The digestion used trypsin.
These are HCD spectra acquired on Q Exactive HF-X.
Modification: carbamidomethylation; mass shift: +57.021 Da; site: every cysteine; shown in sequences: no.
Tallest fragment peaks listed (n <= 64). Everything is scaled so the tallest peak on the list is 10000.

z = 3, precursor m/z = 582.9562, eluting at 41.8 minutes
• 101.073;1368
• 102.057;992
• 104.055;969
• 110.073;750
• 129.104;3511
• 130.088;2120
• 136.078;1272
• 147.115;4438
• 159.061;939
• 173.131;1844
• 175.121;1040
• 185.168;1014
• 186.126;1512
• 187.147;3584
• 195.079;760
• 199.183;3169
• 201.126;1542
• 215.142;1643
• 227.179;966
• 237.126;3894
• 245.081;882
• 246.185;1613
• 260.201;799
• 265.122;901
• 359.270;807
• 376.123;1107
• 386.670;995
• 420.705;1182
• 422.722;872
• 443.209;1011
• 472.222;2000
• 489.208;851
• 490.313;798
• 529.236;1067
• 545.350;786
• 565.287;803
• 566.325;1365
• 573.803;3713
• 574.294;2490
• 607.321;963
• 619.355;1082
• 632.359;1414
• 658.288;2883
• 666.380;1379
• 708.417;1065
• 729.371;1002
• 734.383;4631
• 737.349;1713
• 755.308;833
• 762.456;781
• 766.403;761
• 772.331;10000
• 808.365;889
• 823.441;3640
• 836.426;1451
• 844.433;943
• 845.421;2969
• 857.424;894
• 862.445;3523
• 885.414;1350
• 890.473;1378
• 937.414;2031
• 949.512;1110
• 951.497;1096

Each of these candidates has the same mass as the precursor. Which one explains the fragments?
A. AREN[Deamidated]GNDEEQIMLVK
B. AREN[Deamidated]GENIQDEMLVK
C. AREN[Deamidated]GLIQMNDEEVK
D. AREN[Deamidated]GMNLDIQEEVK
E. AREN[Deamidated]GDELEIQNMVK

The answer is B, AREN[Deamidated]GENIQDEMLVK. Matched b and y ions: 7 for A, 14 for B, 5 for C, 5 for D and 5 for E.

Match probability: 95%
Annotation:
772.331  b7
734.383  y6
147.115  y1
862.445  y7
129.104  y1-H2O
845.421  y7-NH3
658.288  b6
130.088  y1-NH3
472.222  b4
246.185  y2
101.073  Imm-Q
885.414  b8
376.123  internal DEM
619.355  y5
443.209  b8 2+
386.670  b7 2+
102.057  Imm-E
104.055  Imm-M
844.433  y7-H2O
265.122  b5 2+
857.424  a8
245.081  internal EN[Deamidated]
422.722  y7-H2O 2+
489.208  internal DEML
755.308  b7-NH3
359.270  y3
490.313  y4